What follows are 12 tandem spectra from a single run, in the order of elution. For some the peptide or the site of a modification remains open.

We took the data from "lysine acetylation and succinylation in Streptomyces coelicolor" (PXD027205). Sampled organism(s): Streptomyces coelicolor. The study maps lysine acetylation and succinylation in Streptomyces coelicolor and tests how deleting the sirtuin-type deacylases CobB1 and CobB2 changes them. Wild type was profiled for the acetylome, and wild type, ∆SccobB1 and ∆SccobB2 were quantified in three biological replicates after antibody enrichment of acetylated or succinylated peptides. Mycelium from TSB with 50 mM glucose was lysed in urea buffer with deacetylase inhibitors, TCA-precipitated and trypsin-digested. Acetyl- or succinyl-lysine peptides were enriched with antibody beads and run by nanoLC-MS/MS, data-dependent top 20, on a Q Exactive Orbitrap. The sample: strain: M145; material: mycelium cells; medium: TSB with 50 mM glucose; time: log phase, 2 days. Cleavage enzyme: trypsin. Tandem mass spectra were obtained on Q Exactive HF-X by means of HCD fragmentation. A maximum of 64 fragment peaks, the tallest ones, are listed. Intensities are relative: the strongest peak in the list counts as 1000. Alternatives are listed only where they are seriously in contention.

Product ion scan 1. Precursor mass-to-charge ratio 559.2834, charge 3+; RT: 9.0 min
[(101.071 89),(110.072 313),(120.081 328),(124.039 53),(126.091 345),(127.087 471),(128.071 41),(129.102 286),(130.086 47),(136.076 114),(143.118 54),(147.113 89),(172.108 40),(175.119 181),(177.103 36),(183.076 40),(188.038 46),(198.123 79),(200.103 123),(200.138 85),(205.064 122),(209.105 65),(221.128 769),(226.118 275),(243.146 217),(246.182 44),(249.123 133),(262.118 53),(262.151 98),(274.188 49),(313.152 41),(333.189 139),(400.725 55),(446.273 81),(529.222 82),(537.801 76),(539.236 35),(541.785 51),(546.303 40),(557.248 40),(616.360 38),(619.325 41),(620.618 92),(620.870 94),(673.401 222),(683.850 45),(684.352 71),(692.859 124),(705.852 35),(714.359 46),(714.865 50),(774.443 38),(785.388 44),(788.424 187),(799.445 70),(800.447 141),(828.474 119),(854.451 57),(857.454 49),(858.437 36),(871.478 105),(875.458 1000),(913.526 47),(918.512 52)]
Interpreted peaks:
  110.072 Imm-H
  120.081 Imm-F
  129.102 y1-H2O
  130.086 y1-NH3
  136.076 Imm-Y
  147.113 y1
  221.128 a2
  246.182 y2
  249.123 b2
  546.303 y4
  705.852 y12-NH3 2+
  714.359 y12 2+
  714.865 y12 2+ isotope
  854.451 y7-NH3
  871.478 y7
Sequences that fit:
1. TFFNASHPGK(+43.01)HYVK 0.30

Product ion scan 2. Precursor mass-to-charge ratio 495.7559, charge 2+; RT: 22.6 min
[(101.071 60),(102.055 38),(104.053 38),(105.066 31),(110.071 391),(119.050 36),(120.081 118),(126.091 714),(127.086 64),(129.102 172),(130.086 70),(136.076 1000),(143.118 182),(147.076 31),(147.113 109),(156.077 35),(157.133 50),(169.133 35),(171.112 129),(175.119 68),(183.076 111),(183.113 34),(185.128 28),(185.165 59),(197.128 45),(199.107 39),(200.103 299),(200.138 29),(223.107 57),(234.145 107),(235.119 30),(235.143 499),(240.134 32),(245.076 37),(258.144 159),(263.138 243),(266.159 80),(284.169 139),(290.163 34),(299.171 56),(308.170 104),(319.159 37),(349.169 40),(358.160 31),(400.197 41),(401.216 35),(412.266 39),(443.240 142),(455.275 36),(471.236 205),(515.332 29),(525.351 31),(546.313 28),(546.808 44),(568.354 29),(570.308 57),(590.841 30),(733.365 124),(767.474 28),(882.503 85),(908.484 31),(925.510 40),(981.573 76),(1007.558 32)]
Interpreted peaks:
  110.071 Imm-H
  120.081 Imm-F
  126.091 Imm-K(ac)-NH3
  136.076 Imm-Y
  143.118 Imm-K(ac)
  240.134 b2-H2O
  258.144 b2
  263.138 y2
  308.170 int(GLH)
  400.197 y3
  471.236 int(YGLH)
  570.308 y5
  733.365 y6
Sequences that fit:
1. SK(+42.01)YGLHPF 0.50

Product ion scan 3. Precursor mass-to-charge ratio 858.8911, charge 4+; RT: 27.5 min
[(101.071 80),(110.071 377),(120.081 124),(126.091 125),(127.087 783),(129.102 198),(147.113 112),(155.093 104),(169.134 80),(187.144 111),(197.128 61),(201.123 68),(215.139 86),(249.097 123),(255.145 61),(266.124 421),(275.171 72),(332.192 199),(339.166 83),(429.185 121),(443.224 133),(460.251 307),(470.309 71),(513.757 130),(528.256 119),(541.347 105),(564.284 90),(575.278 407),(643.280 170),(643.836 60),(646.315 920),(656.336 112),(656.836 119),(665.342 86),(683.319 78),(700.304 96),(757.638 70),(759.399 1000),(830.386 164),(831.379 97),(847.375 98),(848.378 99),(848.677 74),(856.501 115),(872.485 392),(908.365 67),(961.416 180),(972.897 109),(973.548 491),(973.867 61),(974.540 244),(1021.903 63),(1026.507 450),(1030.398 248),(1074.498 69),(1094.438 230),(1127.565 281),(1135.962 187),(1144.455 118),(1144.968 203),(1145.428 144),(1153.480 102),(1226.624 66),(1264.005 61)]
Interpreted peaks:
  101.071 Imm-Q
  110.071 Imm-H
  120.081 Imm-F
  126.091 Imm-K(ac)-NH3
  129.102 y1-H2O
  147.113 y1
  187.144 int(TL-CO)
  197.128 int(TL-H2O)
  201.123 y2-NH3
  215.139 int(TL)
  249.097 b2-NH3
  266.124 b2
  275.171 y3
  332.192 y4
  429.185 b3
  443.224 y5-NH3
  460.251 y5
  528.256 b4
  575.278 y6
  643.280 b5
  646.315 y7
  700.304 b6
  759.399 y8
  847.375 b7
  848.378 b7 isotope
  872.485 y9
  908.365 b15 2+
  961.416 b8
  972.897 b16 2+
  1021.903 b17-NH3 2+
  1030.398 b17 2+
  1074.498 b9
  1094.438 b18 2+
  1135.962 b19-H2O 2+
  1144.968 b19 2+
Sequences that fit:
1. HQYVDGFNIEMNHDDEDQTK(+42.01)TLLADQGGAK at M+1 0.99
Modified residues: acetylation on K20
Chemical formula: C145H219N41O54S
Explained intensity: 62%
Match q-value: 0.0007

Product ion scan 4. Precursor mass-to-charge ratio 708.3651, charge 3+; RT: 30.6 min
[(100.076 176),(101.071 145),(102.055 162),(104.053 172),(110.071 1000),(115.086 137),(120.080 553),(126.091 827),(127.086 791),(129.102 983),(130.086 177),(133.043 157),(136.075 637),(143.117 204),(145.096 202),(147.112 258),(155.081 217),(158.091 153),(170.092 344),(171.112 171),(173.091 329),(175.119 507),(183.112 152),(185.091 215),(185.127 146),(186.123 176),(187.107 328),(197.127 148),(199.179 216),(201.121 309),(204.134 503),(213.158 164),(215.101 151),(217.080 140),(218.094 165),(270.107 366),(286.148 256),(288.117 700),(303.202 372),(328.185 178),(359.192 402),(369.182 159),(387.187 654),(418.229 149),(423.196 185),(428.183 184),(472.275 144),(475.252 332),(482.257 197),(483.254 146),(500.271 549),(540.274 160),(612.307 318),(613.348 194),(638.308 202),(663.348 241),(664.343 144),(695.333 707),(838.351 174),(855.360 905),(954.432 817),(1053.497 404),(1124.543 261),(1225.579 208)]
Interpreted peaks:
  126.091 Imm-K(ac)-NH3
  129.102 y1-H2O
  130.086 y1-NH3
  133.043 Imm-C(cam)
  136.075 Imm-Y
  143.117 Imm-K(ac)
  145.096 a2
  147.112 y1
  155.081 b2-H2O
  171.112 int(IG)
  173.091 b2
  186.123 y2-H2O
  187.107 y2-NH3
  204.134 y2
  213.158 int(VL)
  215.101 int(DV)
  217.080 int(TD)
  270.107 b3-H2O
  288.117 b3
  303.202 y3
  328.185 int(DVL)
  359.192 a4
  369.182 b4-H2O
  387.187 b4
  418.229 y4
  428.183 y8 2+
  472.275 a5
  475.252 y5
  482.257 b5-H2O
  500.271 b5
  613.348 b6
  638.308 y6
  695.333 y7
  838.351 y8-NH3
  855.360 y8
  954.432 y9
  1053.497 y10
  1124.543 y11
  1225.579 y12
Sequences that fit:
1. ATDVLIGGK(+42.01)TAVVC(+57.02)GYGDVGK at M+1 0.99
Modified residues: acetylation on K9 and carbamidomethylation on C14
Chemical formula: C92H152N24O31S
Explained intensity: 67%
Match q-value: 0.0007

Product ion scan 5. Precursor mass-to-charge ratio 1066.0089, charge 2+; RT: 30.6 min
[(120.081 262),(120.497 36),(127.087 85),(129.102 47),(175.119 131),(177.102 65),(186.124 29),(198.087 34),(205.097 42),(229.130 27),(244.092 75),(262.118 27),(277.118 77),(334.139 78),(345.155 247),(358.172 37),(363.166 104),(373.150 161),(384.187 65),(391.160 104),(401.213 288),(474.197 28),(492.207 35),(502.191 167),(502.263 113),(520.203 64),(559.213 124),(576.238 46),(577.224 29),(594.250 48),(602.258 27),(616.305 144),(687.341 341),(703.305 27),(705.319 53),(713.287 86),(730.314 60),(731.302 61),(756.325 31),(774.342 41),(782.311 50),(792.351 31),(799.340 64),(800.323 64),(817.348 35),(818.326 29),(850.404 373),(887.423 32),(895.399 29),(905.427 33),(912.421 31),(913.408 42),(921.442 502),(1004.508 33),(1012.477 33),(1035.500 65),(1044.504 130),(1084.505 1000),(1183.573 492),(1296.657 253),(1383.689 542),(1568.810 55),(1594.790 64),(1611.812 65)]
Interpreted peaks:
  120.081 Imm-F
  175.119 y1
  177.102 int(GF-CO)
  205.097 int(GF)
  229.130 int(GK(+43.01))
  244.092 b3
  262.118 int(GGF)
  277.118 int(FE)
  334.139 int(GFE)
  358.172 int(EGK(+43.01))
  363.166 a4
  373.150 b4-H2O
  384.187 y3-NH3
  391.160 b4
  401.213 y3
  492.207 a5
  502.191 b5-H2O
  502.263 y4
  520.203 b5
  559.213 b6-H2O
  577.224 b6
  616.305 y5
  687.341 y6
  730.314 b7-H2O
  731.302 b7-NH3
  817.348 b8-H2O
  818.326 b8-NH3
  850.404 y7
  905.427 b17-H2O 2+
  921.442 y8
  1084.505 y9
  1183.573 y10
  1296.657 y11
  1383.689 y12
  1594.790 y14-NH3
  1611.812 y14
Sequences that fit:
1. EGGFEGK(+43.01)SLVYAYANTPER 0.90
Modified residues: carbamylation on K7
Chemical formula: C94H139N25O32
Explained intensity: 80%
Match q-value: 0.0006

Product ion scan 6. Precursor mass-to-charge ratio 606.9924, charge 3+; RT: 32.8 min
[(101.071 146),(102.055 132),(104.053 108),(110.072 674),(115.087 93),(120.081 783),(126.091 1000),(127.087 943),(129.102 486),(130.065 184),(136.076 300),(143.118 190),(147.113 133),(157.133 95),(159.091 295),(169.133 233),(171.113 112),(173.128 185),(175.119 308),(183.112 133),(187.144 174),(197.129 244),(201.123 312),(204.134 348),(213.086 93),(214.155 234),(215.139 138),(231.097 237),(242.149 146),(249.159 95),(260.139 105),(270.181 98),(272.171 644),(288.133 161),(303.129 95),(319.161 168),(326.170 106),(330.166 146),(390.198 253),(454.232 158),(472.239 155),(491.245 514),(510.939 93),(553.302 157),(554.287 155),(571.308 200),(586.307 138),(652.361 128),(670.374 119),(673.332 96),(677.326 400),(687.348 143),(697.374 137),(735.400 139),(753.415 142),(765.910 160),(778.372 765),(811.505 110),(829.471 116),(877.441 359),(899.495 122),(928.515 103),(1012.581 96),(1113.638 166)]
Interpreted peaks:
  101.071 a1
  102.055 Imm-E
  126.091 Imm-K(ac)-NH3
  129.102 y1-H2O
  143.118 Imm-K(ac)
  147.113 y1
  159.091 Imm-W
  204.134 y2
  214.155 a2
  242.149 b2
  319.161 y3
  326.170 b3-NH3
  330.166 int(TEV)
  390.198 y4
  454.232 b4-H2O
  472.239 b4
  491.245 y5
  553.302 b5-H2O
  571.308 b5
  652.361 b6-H2O
  670.374 b6
  677.326 y6
  753.415 b7-H2O
  778.372 y7
  877.441 y8
Sequences that fit:
1. QITEVVTK(+42.01)VTWTADGK at M+1 0.99
Modified residues: acetylation on K8
Chemical formula: C81H132N20O27
Explained intensity: 45%
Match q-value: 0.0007

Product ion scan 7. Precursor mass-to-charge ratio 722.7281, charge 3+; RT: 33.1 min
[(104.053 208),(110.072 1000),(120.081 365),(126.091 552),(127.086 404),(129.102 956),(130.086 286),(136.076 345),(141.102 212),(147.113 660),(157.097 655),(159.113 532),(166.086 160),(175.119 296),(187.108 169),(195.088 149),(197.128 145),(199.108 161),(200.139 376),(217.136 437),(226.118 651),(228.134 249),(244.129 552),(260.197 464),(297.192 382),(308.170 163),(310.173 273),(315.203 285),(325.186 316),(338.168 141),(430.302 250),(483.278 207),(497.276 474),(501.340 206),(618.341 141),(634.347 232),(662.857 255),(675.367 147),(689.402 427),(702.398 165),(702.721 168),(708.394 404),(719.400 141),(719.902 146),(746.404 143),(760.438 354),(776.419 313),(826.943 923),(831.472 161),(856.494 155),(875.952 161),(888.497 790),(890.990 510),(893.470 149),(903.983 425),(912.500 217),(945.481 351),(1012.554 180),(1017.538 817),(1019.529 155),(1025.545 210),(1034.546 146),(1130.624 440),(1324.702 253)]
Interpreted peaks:
  104.053 Imm-M
  110.072 Imm-H
  126.091 Imm-K(ac)-NH3
  129.102 a2
  130.086 y1-NH3
  147.113 y1
  157.097 b2
  159.113 int(SV-CO)
  187.108 int(SV)
  195.088 int(GH)
  200.139 int(NI-CO)
  226.118 b3-H2O
  228.134 int(NI)
  244.129 b3
  260.197 y2
  308.170 int(IGH)
  325.186 b4-H2O
  430.302 y4
  501.340 y5
  634.347 y13 2+
  662.857 y14 2+
  689.402 y7
  719.400 y15 2+
  719.902 y15 2+ isotope
  760.438 y8
  776.419 y16 2+
  826.943 y17 2+
  831.472 y9
  888.497 y10
  1017.538 y11
  1130.624 y12
  1324.702 y14
Sequences that fit:
1. VGSVK(+42.01)TNIGHLEGAAGMAGLIK at M+1 0.98
Modified residues: acetylation on K5
Chemical formula: C94H161N27O29S
Explained intensity: 63%
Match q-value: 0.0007

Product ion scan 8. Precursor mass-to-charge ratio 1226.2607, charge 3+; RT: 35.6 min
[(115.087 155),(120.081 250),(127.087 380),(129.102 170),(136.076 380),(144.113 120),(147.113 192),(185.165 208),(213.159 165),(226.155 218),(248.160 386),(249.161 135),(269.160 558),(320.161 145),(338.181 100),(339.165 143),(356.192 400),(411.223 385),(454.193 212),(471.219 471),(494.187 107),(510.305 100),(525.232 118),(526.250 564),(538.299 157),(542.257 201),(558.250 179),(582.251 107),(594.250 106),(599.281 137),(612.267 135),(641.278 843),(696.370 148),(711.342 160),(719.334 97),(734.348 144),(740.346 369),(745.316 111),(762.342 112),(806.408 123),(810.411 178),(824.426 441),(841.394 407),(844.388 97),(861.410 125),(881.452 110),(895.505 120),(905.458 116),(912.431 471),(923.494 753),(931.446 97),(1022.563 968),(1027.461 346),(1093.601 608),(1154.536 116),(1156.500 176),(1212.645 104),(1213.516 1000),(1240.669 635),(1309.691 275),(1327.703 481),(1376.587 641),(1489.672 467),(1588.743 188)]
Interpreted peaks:
  120.081 Imm-F
  129.102 y1-H2O
  136.076 Imm-Y
  147.113 y1
  185.165 a2
  213.159 b2
  248.160 y2
  320.161 int(GYV)
  411.223 y3
  510.305 a5
  526.250 y4
  538.299 b5
  641.278 y5
  696.370 b7
  740.346 y6
  806.408 b8-H2O
  824.426 b8
  841.394 y7
  895.505 a9
  912.431 y8
  923.494 b9
  1022.563 b10
  1027.461 y9
  1093.601 b11
  1156.500 y10
  1213.516 y11
  1240.669 b12
  1309.691 b13-H2O
  1327.703 b13
  1376.587 y12
  1489.672 y13
  1588.743 y14
Sequences that fit:
1. IVSTHGTQVVAFSPK(+42.01)SDAGYVLYGEDATVDDYTK at M+1 0.99
Modified residues: acetylation on K15
Chemical formula: C164H247N39O57
Explained intensity: 69%
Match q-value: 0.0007

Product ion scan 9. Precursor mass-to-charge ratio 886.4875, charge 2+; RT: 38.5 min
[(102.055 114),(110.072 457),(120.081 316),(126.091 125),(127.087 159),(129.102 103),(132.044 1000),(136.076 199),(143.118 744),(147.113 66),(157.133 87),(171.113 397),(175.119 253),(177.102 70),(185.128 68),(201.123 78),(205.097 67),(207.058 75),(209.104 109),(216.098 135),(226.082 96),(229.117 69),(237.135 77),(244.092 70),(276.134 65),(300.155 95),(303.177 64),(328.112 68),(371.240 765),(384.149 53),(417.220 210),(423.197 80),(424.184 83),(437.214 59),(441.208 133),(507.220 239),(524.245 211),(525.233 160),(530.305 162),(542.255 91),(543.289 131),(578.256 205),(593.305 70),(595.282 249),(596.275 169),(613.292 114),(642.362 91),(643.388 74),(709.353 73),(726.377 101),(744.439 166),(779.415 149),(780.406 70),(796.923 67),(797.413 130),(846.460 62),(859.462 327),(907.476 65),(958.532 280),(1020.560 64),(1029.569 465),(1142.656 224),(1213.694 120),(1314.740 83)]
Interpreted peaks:
  126.091 Imm-K(ac)-NH3
  143.118 Imm-K(ac)
  175.119 y1
  303.177 y2
  417.220 y3
  530.305 y4
  643.388 y5
  744.439 y6
  859.462 y7
  958.532 y8
  1029.569 y9
  1142.656 y10
  1213.694 y11
  1314.740 y12
Sequences that fit:
1. QTGK(+42.01)TALAVDTIINQR at M+1 0.60
2. Q(+0.98)TGK(+42.01)TALAVDTIINQR 0.40
Either deamidation, or the instrument picked a heavier isotope.

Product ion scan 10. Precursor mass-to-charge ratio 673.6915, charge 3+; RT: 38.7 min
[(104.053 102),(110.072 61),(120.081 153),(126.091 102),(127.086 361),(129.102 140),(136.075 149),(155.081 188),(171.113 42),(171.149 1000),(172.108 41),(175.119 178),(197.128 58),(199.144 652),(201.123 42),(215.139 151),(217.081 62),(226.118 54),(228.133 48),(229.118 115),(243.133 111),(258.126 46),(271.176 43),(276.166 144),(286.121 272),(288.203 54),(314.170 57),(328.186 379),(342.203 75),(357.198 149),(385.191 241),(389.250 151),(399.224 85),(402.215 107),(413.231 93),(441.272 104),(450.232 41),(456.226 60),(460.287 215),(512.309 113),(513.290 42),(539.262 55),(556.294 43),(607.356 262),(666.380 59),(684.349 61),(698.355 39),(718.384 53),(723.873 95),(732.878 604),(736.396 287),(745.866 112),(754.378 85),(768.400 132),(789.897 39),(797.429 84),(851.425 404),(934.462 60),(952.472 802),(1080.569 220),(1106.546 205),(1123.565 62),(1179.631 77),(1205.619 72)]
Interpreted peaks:
  104.053 Imm-M
  120.081 Imm-F
  127.086 int(PG-CO)
  155.081 int(PG)
  171.149 a2
  175.119 y1
  197.128 int(LT-H2O)
  199.144 b2
  201.123 int(VE-CO)
  215.139 int(LT)
  217.081 int(TD)
  226.118 int(APG)
  229.118 int(VE)
  243.133 int(EI)
  271.176 int(VK(+43.01))
  276.166 y2
  286.121 int(PGM)
  314.170 int(EIA)
  328.186 b3
  342.203 int(VEI)
  385.191 int(PGMV)
  389.250 y3
  402.215 int(MVK(+43.01))
  441.272 b4
  460.287 y4
  512.309 b5
  556.294 int(PGMVK(+43.01))
  607.356 y5
  666.380 b7
  718.384 y6-H2O
  736.396 y6
  745.866 y13-NH3 2+
  754.378 y13 2+
  789.897 y14 2+
  851.425 y7
  934.462 y8-H2O
  952.472 y8
  1106.546 y9-NH3
  1123.565 y9
  1205.619 y10-NH3
Sequences that fit:
1. VVEIAPGMVK(+43.01)TDEFALTR 0.90
Modified residues: carbamylation on K10
Chemical formula: C89H147N23O28S
Explained intensity: 75%
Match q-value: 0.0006

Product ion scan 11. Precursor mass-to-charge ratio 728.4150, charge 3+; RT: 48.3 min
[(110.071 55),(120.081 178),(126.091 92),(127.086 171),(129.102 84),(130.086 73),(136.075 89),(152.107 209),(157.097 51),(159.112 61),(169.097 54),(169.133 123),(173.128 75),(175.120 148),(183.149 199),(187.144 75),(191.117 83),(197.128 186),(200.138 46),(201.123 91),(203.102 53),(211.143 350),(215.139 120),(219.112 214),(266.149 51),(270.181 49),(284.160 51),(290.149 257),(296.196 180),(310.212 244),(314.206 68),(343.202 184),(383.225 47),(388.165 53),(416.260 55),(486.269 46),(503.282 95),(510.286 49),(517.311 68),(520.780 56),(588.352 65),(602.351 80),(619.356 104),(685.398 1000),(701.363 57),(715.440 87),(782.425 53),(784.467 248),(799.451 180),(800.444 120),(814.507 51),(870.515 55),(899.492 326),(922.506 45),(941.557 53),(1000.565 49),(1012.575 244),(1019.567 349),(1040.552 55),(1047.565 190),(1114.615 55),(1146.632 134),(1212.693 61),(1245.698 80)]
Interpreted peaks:
  126.091 Imm-K(ac)-NH3
  129.102 int(GV-CO)
  157.097 int(GV)
  169.097 int(PA)
  173.128 int(TV-CO)
  175.120 y1
  187.144 a2
  197.128 b2-H2O
  201.123 int(TV)
  215.139 b2
  270.181 int(VK(+42.01))
  296.196 b3-H2O
  314.206 b3
  343.202 y6 2+
  388.165 int(VC(+57.02)AG)
  416.260 y3
  517.311 y4
  520.780 b10-NH3 2+
  588.352 y5
  685.398 y6
  701.363 b7
  782.425 b8-H2O
  784.467 y7
  899.492 y8
  1012.575 y9
  1040.552 b10-NH3
  1212.693 y11
Sequences that fit:
1. ITVVC(+57.02)AGVK(+42.01)SILDVPATLQR at M+1 0.99
Modified residues: carbamidomethylation on C5 and acetylation on K9
Chemical formula: C96H168N26O29S
Explained intensity: 46%
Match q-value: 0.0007

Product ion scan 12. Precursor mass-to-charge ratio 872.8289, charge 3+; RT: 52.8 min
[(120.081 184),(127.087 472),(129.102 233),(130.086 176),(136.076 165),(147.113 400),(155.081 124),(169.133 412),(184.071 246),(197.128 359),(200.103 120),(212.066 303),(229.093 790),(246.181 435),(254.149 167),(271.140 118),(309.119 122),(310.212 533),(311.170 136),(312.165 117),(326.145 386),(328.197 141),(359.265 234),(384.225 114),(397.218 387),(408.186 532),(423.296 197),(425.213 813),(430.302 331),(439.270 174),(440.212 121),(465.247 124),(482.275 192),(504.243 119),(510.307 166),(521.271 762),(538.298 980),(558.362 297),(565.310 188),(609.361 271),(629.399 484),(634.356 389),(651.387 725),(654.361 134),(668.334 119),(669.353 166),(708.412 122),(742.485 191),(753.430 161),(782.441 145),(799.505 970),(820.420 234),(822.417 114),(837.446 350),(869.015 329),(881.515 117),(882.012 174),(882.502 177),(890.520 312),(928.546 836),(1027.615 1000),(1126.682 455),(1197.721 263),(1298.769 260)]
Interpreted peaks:
  127.087 int(PG-CO)
  129.102 y1-H2O
  130.086 y1-NH3
  147.113 y1
  155.081 int(PG)
  169.133 int(PV-CO)
  197.128 int(PV)
  200.103 int(AQ)
  212.066 b2-NH3
  229.093 b2
  246.181 y2
  254.149 int(PGV)
  271.140 int(AQA)
  309.119 b3-NH3
  310.212 int(PVL)
  311.170 int(NPV)
  326.145 b3
  359.265 y3
  384.225 int(GVGK(+42.01))
  397.218 a4
  408.186 b4-NH3
  423.296 int(PVLI)
  425.213 b4
  430.302 y4
  510.307 a5
  521.271 b5-NH3
  538.298 b5
  558.362 y5
  609.361 int(PVLIGE)
  629.399 y6
  634.356 b6-NH3
  651.387 b6
  742.485 y7
  799.505 y8
  820.420 b8-NH3
  837.446 b8
  881.515 y18-NH3 2+
  882.012 y18-NH3 2+ isotope
  928.546 y9
  1027.615 y10
  1126.682 y11
  1197.721 y12
  1298.769 y13
Sequences that fit:
1. NNPVLIGEPGVGK(+42.01)TAVVEGLAQAIVK at M+1 0.99
Modified residues: acetylation on K13
Chemical formula: C117H199N31O36
Explained intensity: 83%
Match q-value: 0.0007